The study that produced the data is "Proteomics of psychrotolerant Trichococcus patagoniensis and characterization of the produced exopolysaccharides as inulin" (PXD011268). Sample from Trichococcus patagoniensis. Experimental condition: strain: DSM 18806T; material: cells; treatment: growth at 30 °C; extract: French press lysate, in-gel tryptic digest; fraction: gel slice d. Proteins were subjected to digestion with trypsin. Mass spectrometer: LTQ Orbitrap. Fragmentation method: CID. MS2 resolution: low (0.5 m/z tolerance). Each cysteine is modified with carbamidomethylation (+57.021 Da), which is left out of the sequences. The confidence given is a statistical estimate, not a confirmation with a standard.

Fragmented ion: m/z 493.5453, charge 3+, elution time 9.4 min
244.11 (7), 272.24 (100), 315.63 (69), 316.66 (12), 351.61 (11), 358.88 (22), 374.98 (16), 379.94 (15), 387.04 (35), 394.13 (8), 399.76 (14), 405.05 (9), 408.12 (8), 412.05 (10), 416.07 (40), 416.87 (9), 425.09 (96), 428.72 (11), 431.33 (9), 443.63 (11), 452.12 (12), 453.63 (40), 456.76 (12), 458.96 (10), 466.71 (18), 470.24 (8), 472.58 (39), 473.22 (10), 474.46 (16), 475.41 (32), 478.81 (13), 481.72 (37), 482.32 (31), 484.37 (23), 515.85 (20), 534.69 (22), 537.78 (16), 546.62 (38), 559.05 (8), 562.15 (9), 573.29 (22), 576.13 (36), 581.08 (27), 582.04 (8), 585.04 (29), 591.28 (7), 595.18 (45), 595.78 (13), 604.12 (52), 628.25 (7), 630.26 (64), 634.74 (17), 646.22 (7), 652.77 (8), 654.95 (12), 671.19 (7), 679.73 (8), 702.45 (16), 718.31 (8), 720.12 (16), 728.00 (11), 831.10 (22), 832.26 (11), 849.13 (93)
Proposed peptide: LGGM(+15.99)SNSGEGGEDPR
Certainty: high
Mods: oxidation on M4 | Chemical formula: C56H91N19O26S | Theoretical neutral mass: 1477.6103 Da | Mass error: +2.5 ppm | Backbone bonds with an ion: 10 of 14 | Species: Trichococcus patagoniensis | Order not shown by the fragments: L1-G2, G3-M4, S5-N6, S7-G8
Peaks accounted for:
y2 +PR	272.24
y3 +D	387.04
y5 +GE	573.29
y6 +G	630.26
y6^2	315.63
y9^2 +SGE	452.12
y13^2	654.95
b4	374.98
b6 +SN	576.13
b8 +SG	720.12
b9 +E	849.13
b9^2	425.09
b10^2 +G	453.63
b11^2 +G	482.32
b12^2 +E	546.62
b13^2 +D	604.12
b14^2 +P	652.77
b9-H2O^2	416.07
b13-H2O^2	595.18